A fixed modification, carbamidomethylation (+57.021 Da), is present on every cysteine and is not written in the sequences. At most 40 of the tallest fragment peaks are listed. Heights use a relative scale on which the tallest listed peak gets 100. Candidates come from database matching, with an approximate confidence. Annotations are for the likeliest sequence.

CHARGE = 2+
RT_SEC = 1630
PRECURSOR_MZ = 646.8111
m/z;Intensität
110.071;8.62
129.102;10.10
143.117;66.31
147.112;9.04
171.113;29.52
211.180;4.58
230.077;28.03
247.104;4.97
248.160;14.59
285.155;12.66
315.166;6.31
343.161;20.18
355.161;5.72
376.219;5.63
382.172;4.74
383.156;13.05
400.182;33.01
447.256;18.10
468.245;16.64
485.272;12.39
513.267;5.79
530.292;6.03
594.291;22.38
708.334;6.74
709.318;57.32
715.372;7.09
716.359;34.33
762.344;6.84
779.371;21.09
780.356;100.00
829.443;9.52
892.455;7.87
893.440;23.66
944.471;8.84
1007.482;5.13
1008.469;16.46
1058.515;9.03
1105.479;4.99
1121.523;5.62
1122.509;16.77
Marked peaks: 129.102 y1-H2O | 143.117 a2 | 147.112 y1 | 171.113 b2 | 230.077 int(ND) | 248.160 y2 | 285.155 b3 | 343.161 int(IND) | 355.161 y6++ | 376.219 y3 | 382.172 b4-H2O | 383.156 b4-NH3 | 400.182 b4 | 447.256 y4 | 485.272 a5 | 513.267 b5 | 530.292 y5-CH4SO | 594.291 y5 | 709.318 y6 | 716.359 y7-CH4SO | 762.344 y7-H2O | 780.356 y7 | 829.443 y8-CH4SO | 893.440 y8 | 944.471 y9-CH4SO | 1008.469 y9 | 1058.515 y10-CH4SO | 1105.479 y10-NH3 | 1122.509 y10
Interpretation: GINDLAN[Deamidated]M[Oxidation]AQTK (prob. 0.98)
Theoretical neutral mass: 1291.6078 Da; Mass error: -0.1 ppm; Intensity explained: 86%

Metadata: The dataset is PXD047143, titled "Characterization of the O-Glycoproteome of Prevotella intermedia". The biological source of the sample is Prevotella intermedia ATCC 25611 = DSM 20706. Recorded for this sample: strain: ATCC 25611. Proteins were digested with trypsin. Recorded on Orbitrap Fusion Lumos.